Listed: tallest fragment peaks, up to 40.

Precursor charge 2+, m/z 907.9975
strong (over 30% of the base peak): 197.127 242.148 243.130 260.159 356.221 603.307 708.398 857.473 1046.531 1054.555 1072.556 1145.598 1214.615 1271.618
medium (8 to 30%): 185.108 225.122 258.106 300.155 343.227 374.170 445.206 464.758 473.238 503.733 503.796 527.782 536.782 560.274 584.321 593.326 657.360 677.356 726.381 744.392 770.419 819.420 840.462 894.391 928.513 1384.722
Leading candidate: APFEVLSLAGSIADALQI 90%
Matched intensity: 51%
Bonds covered: 7 of 17
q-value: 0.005
Observed mass: 1813.980 Da
Residues whose order the peaks leave open: A1-E4, V5-L6, G10-S11, I12-L16, Q17-I18
Ions assigned: {"y2-H2O+": 242.15, "b11-H2O+": 1054.56, "y2-NH3+": 243.13, "y3-NH3+": 356.22, "y2+": 260.16, "b8+": 857.47, "b11+": 1072.56, "int PFE": 374.17, "int PFEV": 473.24, "b7-H2O+": 726.38, "b4+": 445.21, "b6+": 657.36, "b9+": 928.51, "int ADA": 258.11, "int IAD": 300.16, "b7+": 744.39}

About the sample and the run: The biological source of the sample is Arabidopsis thaliana. The sample: strain: PSB-D cell culture; material: cell suspension culture cells. Proteins were cut into peptides with trypsin. The instrument in this experiment was Q Exactive.